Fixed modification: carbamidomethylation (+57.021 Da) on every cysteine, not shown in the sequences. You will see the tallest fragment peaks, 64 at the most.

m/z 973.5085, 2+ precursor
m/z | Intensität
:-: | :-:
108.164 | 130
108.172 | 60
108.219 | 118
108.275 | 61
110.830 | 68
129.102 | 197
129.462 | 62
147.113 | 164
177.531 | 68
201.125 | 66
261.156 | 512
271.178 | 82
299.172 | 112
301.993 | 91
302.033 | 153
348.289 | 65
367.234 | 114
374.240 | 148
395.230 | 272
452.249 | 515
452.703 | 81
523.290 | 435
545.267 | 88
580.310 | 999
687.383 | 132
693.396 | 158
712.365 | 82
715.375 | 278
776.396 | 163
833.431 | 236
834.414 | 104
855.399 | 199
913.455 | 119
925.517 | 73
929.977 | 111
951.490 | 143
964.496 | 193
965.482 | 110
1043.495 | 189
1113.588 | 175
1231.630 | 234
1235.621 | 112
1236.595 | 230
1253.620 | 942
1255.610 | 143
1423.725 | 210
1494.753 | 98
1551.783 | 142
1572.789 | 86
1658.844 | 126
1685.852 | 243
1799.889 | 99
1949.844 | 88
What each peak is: {"147.113": "y_1 +K", "261.156": "b_2 +IF", "374.240": "b_3 +I", "1572.789": "b_13", "1685.852": "b_14 +L", "1799.889": "b_15 +N", "129.102": "y_1-H2O", "776.396": "b_7-CH4SO", "1423.725": "b_12-H2O", "712.365": "b_12-H2O²⁺", "834.414": "b_14-H2O²⁺", "964.496": "parent-H2O²⁺"}
Putative IDs:
- IFITM[+15.9949]MSKSVRMMLNK (45%)
- IFITMM[+15.9949]SKSVRMMLNK (35%)
- IFITMMSKSVRM[+15.9949]MLNK (5%)
These differ only in where the modification sits.

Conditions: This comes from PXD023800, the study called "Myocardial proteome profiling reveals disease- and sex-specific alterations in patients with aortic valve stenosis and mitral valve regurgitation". This one is from Homo sapiens. The sample: run type: pooled QC; method: Q Exactive HF-X, label-free data-dependent acquisition, unfractionated. The proteins had been digested by trypsin. Peptide fragmentation: HCD.